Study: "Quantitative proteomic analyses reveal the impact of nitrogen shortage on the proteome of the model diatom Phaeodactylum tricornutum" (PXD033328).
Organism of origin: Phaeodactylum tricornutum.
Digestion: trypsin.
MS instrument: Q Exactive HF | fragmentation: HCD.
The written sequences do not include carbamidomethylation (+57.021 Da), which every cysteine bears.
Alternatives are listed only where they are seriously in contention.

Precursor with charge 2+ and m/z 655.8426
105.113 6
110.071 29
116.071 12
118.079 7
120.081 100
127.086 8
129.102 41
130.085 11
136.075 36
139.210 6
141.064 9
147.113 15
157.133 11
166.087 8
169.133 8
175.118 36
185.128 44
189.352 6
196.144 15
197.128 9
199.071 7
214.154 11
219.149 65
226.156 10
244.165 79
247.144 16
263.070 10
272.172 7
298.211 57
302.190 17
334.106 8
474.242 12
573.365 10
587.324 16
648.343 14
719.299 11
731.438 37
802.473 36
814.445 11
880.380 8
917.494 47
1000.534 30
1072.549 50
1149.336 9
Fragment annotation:
* 175.118 = y1 +R
* 573.365 = y5
* 731.438 = y7 +GT
* 802.473 = y8 +A
* 917.494 = y9 +D
* 247.144 = b2 +FV
* 1000.534 = y10-CH4SO
* 219.149 = a2
* 298.211 = int(VVV)
* 334.106 = int(M(ox)DA)
* 120.081 = F immonium
Top candidate: FVM(ox)DAGTTVVVR - 0.99
Precursor error: +0.5 ppm; Intensity explained: 44%; From protein: Eukaryotic translation initiation factor 3 subunit D (PTTT1_LOCUS9640, A0A8J9S1W0); Protein positions: 209-220; Species: Phaeodactylum tricornutum